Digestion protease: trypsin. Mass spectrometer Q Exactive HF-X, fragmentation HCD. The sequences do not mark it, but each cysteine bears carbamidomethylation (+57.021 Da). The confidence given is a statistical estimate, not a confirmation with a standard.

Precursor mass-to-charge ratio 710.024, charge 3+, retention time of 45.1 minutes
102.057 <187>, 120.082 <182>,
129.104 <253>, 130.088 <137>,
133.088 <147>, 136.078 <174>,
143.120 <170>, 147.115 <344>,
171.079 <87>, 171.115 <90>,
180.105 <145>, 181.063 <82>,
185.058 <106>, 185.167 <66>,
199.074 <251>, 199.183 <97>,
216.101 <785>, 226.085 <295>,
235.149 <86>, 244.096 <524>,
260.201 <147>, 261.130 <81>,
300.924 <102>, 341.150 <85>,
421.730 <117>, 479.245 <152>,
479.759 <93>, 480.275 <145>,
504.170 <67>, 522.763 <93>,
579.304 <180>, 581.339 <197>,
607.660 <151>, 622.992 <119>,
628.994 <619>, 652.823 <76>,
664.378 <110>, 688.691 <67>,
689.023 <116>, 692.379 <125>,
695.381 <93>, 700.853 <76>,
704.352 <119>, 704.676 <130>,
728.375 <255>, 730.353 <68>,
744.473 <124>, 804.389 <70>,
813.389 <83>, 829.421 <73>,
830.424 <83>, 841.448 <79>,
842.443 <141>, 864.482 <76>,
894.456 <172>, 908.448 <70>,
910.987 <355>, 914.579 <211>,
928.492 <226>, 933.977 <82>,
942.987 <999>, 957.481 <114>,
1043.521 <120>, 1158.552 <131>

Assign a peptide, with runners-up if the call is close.
NEPPKKEDFDSLM[+15.9949]SSFIK
How sure: secure

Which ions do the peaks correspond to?
102.057 imm(E) | 120.082 imm(F) | 129.104 y(1)-H2O | 130.088 y(1)-NH3 | 147.115 y(1) | 216.101 a(2) | 226.085 b(2)-H2O | 244.096 b(2) | 260.201 y(2) | 261.130 int(LM[+15.9949]) | 341.150 b(3) | 581.339 y(5) | 628.994 y(16)+++ | 664.378 y(6)-CH4SO | 688.691 precursor-CH4SO+++ | 689.023 precursor-CH4SO+++ M+1 | 695.381 int(PPKKED) | 700.853 b(12)++ | 704.352 precursor-NH3+++ | 728.375 y(6) | 894.456 y(15)++ | 910.987 y(16)-CH4SO++ | 928.492 y(8) | 933.977 y(16)-H2O++ | 942.987 y(16)++ | 1043.521 y(9)